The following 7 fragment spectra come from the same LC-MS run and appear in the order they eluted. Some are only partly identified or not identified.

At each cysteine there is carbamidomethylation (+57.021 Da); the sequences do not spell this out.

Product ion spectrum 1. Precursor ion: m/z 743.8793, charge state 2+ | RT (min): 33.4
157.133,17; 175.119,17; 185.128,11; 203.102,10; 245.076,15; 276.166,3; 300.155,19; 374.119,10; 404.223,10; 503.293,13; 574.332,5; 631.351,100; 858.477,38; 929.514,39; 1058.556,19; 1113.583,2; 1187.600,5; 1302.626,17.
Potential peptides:
* ALDEQ(deam)ANIGAVQTR - 99%
Modified residues: deamidation on Q5 | Chemical formula: C61H103N19O24 | Calculated monoisotopic mass: 1485.7423 Da
Peak annotations:
a2	157.13
y1	175.12
b2	185.13
int(DE)	245.08
y2	276.17
b3	300.16
int(DEQ(deam))	374.12
y3	404.22
y4	503.29
y5	574.33
y6	631.35
y8	858.48
y9	929.51
y10	1058.56
y11	1187.60
y12	1302.63

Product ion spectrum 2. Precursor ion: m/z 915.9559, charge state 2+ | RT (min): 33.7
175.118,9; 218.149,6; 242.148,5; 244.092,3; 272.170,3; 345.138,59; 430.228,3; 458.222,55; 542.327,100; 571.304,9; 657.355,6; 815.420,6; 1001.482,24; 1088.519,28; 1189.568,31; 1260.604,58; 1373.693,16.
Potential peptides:
* TN(deam)QLIATSGESADPQVAK - 80%
* TNQ(deam)LIATSGESADPQVAK - 20%
The fragments leave the site open.
Peak annotations (best match):
y2	218.15
int(QL)	242.15
int(N(deam)Q)	244.09
b3	345.14
a4	430.23
b4	458.22
y5	542.33
b5	571.30
y6	657.36
y8	815.42
y10	1001.48
y11	1088.52
y12	1189.57
y13	1260.60
y14	1373.69

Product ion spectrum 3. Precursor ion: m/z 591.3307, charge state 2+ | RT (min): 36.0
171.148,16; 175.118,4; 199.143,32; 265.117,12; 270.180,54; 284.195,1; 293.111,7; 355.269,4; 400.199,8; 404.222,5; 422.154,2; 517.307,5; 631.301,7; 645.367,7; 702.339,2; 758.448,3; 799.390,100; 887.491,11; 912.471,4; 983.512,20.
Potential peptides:
* VVALPAPTERE - 99%
Modified residues: none | Chemical formula: C52H88N14O17 | Calculated monoisotopic mass: 1180.6452 Da | Termini: one end was not made by the enzyme
Peak annotations:
a2	171.15
b2	199.14
b3	270.18
int(VAL)	284.20
y7++	400.20
y5	631.30
y6	702.34
y7	799.39
y8	912.47
y9	983.51

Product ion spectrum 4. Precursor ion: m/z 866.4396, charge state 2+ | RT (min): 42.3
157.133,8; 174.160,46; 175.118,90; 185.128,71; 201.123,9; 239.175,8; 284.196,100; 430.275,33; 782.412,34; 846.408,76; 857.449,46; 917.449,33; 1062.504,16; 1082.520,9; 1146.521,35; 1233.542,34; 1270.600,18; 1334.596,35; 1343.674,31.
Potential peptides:
* IGILTSGGDAQGMNAAVR with an M+1 precursor - 90%
Modified residues: none | Chemical formula: C71H123N23O25S | Calculated monoisotopic mass: 1729.8781 Da
Peak annotations:
y1	175.12
b3	284.20
y8	846.41
prec-NH3++	857.45
y9	917.45
y12	1146.52
y13	1233.54
y14	1334.60

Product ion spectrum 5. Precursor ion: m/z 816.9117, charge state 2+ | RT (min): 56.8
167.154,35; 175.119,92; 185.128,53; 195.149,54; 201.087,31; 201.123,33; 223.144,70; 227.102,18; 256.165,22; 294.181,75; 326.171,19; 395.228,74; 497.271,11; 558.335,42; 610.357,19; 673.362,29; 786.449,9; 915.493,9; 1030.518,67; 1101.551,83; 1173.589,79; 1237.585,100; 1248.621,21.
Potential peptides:
* LAAEFADELN(deam)NLGVR - 95%
Modified residues: deamidation on N10 | Chemical formula: C71H113N19O25 | Calculated monoisotopic mass: 1631.8155 Da
Peak annotations:
y1	175.12
b2	185.13
int(AE)	201.09
b3	256.17
y5	558.34
y6	673.36
y7	786.45
y8	915.49
y9	1030.52
y10	1101.55
y11	1248.62

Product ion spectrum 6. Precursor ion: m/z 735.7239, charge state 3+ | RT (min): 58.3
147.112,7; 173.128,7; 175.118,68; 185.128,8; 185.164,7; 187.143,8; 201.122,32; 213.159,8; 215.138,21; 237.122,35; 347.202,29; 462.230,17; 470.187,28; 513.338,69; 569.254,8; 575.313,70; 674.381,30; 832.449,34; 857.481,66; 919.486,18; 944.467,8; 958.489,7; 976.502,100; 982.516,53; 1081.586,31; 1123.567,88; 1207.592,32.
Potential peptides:
* KITGLPEN(deam)QVFGSGTVLDTAR with an M+1 precursor - 70%
* KITGLPENQ(deam)VFGSGTVLDTAR with an M+1 precursor - 20%
Peak annotations (best match):
int(TV-CO)	173.13
y1	175.12
int(VL-CO)	185.16
int(IT-CO)	187.14
int(TV)	201.12
int(VL)	213.16
int(IT)	215.14
y3	347.20
y4	462.23
int(PEN(deam)Q)	470.19
b5	513.34
int(PEN(deam)QV)	569.25
y5	575.31
y6	674.38
y8	832.45
y9	919.49
y10-H2O	958.49
y10	976.50
b9	982.52
b10	1081.59
y11	1123.57

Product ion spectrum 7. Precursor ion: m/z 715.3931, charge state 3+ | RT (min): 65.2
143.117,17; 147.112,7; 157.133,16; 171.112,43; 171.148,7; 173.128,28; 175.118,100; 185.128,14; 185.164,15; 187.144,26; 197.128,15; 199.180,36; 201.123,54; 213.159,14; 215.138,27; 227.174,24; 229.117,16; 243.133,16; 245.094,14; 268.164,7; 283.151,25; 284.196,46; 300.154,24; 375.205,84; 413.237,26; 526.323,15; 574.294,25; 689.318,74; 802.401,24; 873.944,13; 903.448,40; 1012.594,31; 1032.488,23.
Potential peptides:
* LGILGRFPSAVETLDEQAAR with an M+1 precursor - 99%
Modified residues: none | Chemical formula: C94H155N27O30 | Calculated monoisotopic mass: 2142.1433 Da
Peak annotations:
a2	143.12
b2	171.11
y1	175.12
int(TL-CO)	187.14
int(TL-H2O)	197.13
int(IL-CO)	199.18
int(VE-CO)	201.12
int(TL)	215.14
int(IL)	227.17
int(VE)	229.12
b3	284.20
int(AVE)	300.15
y5	574.29
y6	689.32
y7	802.40
y16++	873.94
y8	903.45
b10	1012.59
y9	1032.49

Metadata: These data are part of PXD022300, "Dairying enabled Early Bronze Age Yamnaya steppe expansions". Sample details: organism: Homo sapiens; material: dental calculus (ancient). Proteins were subjected to digestion with trypsin. Spectrometer: Q Exactive HF.